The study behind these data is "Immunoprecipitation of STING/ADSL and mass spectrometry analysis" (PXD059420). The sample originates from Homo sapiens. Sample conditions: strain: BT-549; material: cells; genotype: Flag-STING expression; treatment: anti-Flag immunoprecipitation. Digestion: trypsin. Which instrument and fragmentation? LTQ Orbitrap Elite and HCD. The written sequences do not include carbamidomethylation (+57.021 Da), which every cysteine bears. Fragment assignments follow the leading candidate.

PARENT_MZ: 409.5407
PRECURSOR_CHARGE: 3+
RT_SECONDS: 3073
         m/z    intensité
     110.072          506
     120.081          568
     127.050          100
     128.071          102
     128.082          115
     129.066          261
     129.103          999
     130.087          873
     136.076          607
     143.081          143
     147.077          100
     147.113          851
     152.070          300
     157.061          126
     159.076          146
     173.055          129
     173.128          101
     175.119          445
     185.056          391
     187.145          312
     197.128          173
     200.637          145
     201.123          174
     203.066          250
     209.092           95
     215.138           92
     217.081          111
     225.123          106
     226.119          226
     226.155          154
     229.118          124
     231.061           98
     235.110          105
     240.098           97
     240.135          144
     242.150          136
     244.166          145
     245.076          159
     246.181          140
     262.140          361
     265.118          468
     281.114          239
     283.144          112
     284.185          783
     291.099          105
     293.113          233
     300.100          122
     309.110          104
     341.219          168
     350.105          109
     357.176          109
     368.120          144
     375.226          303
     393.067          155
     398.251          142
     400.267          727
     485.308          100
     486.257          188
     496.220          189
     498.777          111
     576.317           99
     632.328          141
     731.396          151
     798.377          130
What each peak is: 147.113 [y1 +K]; 262.140 [y2 +D]; 375.226 [y3 +L]; 632.328 [y5 +EQ]; 731.396 [y6 +V]; 498.777 [y8²⁺ +HK]; 231.061 [b2 +DD]; 368.120 [b3 +H]; 496.220 [b4 +K]; 129.103 [y1-H2O]; 130.087 [y1-NH3]; 486.257 [y4-NH3]; 350.105 [b3-H2O]; 240.098 [b4-NH3²⁺]; 203.066 [a2]; 357.176 [internal VEQ]; 110.072 [imm(H)]
Suggested sequence: DDHKVEQLDK
Est. probability: 0.99
PTMs: none; Chemical formula: C51H83N15O20; Mass error: +5.2 ppm; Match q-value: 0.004; Protein: Adenylosuccinate lyase (ADSL, P30566); Precursor neutral mass: 1225.600 Da; Cleavage: one end was not made by the enzyme; Residues the ladder does not order: E6-Q7